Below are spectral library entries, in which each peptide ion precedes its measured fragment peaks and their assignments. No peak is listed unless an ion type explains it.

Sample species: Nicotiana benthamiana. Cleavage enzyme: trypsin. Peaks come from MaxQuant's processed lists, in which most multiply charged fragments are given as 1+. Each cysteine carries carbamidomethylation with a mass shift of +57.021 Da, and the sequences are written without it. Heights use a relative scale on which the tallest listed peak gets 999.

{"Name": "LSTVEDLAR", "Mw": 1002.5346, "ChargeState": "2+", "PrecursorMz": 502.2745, "peaks": [[102.05, 101, "imm. E"], [173.13, 580, "a2"], [175.12, 205, "y1"], [183.11, 195, "b2-H2O"], [201.12, 320, "b2"], [284.16, 194, "b3-H2O"], [359.24, 203, "y3"], [474.27, 277, "y4"], [585.30, 58, "y5-H2O"], [603.31, 999, "y5"], [702.38, 657, "y6"], [785.42, 108, "y7-H2O"], [803.43, 860, "y7"], [872.44, 74, "y8-H2O"], [890.46, 670, "y8"]]}
Certainty: high

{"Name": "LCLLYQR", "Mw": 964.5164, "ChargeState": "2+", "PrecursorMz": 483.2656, "peaks": [[133.04, 32, "imm. C(cam)"], [136.08, 67, "imm. Y"], [175.12, 197, "y1"], [199.18, 130, "int LL-CO"], [227.18, 39, "int LL"], [246.13, 166, "a2"], [274.12, 362, "b2"], [303.18, 41, "y2"], [387.21, 80, "b3"], [449.21, 51, "y3-NH3"], [466.24, 412, "y3"], [579.32, 489, "y4"], [692.41, 999, "y5"], [852.44, 499, "y6"]]}
Certainty: high

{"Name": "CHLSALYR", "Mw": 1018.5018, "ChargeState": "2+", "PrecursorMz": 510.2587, "peaks": [[110.07, 159, "imm. H"], [133.04, 233, "a1"], [136.08, 276, "imm. Y"], [175.12, 237, "y1"], [298.10, 452, "b2"], [411.18, 124, "b3"], [522.30, 87, "y4"], [609.33, 509, "y5"], [722.42, 750, "y6"], [859.48, 260, "y7"], [1019.50, 999, "precursor"]]}
Certainty: high